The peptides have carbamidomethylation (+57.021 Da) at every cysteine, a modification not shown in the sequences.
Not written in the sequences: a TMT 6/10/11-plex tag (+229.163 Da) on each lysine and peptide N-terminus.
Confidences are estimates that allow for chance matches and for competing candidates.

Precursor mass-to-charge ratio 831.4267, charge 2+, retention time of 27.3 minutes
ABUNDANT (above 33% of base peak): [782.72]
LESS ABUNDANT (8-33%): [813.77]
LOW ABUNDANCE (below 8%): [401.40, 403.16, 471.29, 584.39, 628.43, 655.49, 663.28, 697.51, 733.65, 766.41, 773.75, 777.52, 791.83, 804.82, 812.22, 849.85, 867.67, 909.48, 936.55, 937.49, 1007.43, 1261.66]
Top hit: IQIAPDS[Phospho]GGLPER (0.99)
Molecular formula: C66[13C]4H118N18[15N]O25P; Calculated mass: 1660.8388 Da; Precursor error: +0.0 ppm; Share of listed intensity explained: 70%; Cleavages seen: 5 of 12; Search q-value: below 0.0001; Protein: Far upstream element-binding protein 1 (FUBP1, Q96AE4); Location: 134-146; Species: Homo sapiens; Order taken from the database: I1-I3, P5-D6, G8-L10, P11-R13
What each peak is:
mz,ion
782.72,prec-H3PO4++
655.49,b4
867.67,b6
628.43,y6
697.51,y7-H3PO4
401.40,y3
936.55,b7-H3PO4
1261.66,b10
584.39,b3
909.48,y9-H3PO4
937.49,b7-H3PO4 M+1

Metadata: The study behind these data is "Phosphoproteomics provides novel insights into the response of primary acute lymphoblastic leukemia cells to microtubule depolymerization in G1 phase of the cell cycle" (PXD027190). Sample: Homo sapiens. Sample details: strain: ALL-5 primary acute lymphoblastic leukemia cells; material: cells (G1 phase, elutriated); health: acute lymphoblastic leukemia; medium: Iscove's Modified Dulbecco's Medium with supplements; extract: phosphopeptide enriched (TiO2 and Fe-NTA). For digestion, trypsin was used. Instrument = Orbitrap Fusion Lumos. MS2 resolution: low (0.5 m/z tolerance).